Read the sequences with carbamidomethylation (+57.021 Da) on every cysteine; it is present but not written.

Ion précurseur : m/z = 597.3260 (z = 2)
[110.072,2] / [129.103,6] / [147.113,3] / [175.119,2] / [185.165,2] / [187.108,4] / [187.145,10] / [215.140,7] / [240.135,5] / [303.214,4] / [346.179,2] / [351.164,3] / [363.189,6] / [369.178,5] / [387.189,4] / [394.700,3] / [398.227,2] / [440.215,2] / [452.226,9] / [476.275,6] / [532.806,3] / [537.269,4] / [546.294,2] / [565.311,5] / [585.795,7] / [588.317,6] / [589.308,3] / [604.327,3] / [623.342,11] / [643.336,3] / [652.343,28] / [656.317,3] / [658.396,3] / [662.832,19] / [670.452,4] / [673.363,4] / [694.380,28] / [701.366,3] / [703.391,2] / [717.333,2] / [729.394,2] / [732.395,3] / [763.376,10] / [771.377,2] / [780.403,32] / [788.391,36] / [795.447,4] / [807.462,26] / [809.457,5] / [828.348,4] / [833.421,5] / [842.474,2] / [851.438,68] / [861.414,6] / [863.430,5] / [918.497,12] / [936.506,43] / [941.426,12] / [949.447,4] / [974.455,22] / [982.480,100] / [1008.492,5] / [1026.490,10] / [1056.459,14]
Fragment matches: 147.113 (y1), 363.189 (y3), 476.275 (y4), 623.342 (y5), 694.380 (y6), 807.462 (y7), 936.506 (y8), 532.806 (y9²⁺), 387.189 (b3), 918.497 (b8), 129.103 (y1-H2O), 240.135 (b2-H2O), 369.178 (b3-H2O), 588.317 (p-H2O²⁺)
Peptide: EKEIAFLSEK [99%]
Modified residues: none | Molecular formula: C54H88N12O18 | Precursor error: +2.9 ppm | Bond coverage: 9 of 9 | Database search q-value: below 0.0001

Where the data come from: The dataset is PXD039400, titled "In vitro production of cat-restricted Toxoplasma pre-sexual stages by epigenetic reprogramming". Species in the dataset: Homo sapiens and Toxoplasma gondii RH. Conditions of this sample: strain: RH AP2XII-1 mAID / AP2XI-2 mAID; material: infected human foreskin fibroblast cells; genotype: AP2XII-1 and AP2XI-2 conditional double knockdown (auxin-inducible degron); treatment: indole-3-acetic acid (AP2 depletion); time: 48 h; medium: DMEM with 10% fetal bovine serum. Proteolysis: trypsin. Instrument | Q Exactive HF.